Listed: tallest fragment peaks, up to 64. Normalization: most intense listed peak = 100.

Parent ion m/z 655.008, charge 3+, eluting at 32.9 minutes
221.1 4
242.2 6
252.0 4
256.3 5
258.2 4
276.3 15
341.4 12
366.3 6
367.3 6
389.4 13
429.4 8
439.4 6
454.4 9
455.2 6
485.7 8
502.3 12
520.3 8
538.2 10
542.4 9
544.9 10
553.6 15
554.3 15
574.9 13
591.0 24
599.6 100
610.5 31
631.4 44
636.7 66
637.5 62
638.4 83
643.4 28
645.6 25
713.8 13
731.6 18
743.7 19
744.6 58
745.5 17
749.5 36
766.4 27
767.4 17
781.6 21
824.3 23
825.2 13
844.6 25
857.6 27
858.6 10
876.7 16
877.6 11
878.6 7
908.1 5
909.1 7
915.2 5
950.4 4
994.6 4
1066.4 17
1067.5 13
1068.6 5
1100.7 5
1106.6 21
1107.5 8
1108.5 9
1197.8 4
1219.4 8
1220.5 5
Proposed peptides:
- AFM(ox)TADLPNELIELLEK 70%
- SFMTADLPNELIELLEK 20%
The evidence is split between these peptides.
Assigned peaks (top candidate):
599.6 → y10 2+
744.6 → y6
631.4 → y5
610.5 → b11 2+
857.6 → y7
766.4 → b7
844.6 → b15 2+
1106.6 → b10
731.6 → b13 2+
767.4 → b7 iso1
745.5 → y6 iso1
276.3 → y2
713.8 → y12 2+
389.4 → y3
502.3 → y4
538.2 → b5
858.6 → y7 iso1
544.9 → b10-H2O 2+
1107.5 → b10 iso1
520.3 → b5-H2O
429.4 → y7 2+
909.1 → b16 2+
439.4 → a4
366.3 → b3
1100.7 → y9
1197.8 → y10
258.2 → y2-H2O

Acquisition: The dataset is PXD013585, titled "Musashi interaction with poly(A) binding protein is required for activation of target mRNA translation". Sample: Xenopus laevis. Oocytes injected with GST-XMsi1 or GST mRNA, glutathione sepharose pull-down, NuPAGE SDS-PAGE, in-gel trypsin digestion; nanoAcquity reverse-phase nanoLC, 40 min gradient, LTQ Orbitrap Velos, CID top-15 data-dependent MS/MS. Experimental condition: material: oocytes; extract: glutathione pull-down, in-gel tryptic digest. Digestion was done with trypsin. Spectra were acquired on LTQ Orbitrap Velos. Expect fragment mass errors of up to 0.5 m/z.